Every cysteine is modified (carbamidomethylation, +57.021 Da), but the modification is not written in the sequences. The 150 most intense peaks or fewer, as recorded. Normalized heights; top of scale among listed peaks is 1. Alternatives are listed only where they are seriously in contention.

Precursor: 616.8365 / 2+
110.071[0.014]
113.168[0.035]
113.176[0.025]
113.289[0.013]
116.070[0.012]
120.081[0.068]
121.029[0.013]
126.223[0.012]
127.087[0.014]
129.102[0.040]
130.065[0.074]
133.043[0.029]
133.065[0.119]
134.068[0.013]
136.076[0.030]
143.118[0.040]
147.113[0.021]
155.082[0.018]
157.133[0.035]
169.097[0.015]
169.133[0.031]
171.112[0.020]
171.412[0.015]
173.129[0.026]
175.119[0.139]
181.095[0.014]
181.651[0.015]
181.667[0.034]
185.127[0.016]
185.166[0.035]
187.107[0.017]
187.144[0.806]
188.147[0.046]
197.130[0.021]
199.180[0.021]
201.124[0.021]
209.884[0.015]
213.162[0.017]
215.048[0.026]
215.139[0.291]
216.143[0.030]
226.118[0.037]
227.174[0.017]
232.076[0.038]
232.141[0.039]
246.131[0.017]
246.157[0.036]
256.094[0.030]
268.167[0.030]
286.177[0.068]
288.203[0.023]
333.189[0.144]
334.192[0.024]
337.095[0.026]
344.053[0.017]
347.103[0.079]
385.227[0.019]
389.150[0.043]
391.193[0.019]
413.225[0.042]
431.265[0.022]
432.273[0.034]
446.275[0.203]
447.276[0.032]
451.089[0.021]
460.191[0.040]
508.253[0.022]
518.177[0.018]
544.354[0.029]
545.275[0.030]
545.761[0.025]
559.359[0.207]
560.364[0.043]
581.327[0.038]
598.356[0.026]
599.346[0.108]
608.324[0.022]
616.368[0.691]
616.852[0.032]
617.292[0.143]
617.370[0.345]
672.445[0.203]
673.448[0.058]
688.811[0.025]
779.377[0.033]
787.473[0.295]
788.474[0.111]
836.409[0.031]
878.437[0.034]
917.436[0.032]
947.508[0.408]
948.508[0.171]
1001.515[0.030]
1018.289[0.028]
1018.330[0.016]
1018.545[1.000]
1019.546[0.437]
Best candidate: TLACDLLLTGR (confidence 99%)
Modifications: only the fixed ones | Intensity explained: 64% | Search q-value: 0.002 | Species: Mycobacterium tuberculosis | Stretches of unproven order: T1-L2
Ions assigned: y9 (1018.545), a2 (187.144), y9 isotope (1019.546), y8 (947.508), y7 (787.473), b2 (215.139), y5 (559.359), y4 (446.275), y6 (672.445), y8 isotope (948.508), y3 (333.189), y1 (175.119), y7 isotope (788.474), ACD internal (347.103), b3 (286.177), y6 isotope (673.448), a2 isotope (188.147), y5 isotope (560.364), CDL internal (389.150), LACD internal (460.191), y2 (232.141), AC internal (232.076), LA-CO internal (157.133), y4 isotope (447.276), b2 isotope (216.143), y9-NH3 (1001.515), b3-H2O (268.167), imm C(cam) (133.043), y3 isotope (334.192), prec-NH3++ (608.324), LL-CO internal (199.180), b2-H2O (197.130), y7-H2O++ (385.227), LL internal (227.174), LA internal (185.127)

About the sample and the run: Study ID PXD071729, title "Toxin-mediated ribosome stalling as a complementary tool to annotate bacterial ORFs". The sample derives from Mycobacterium tuberculosis H37Rv. Enzymatic digestion was performed using trypsin. Instrument = Orbitrap Eclipse.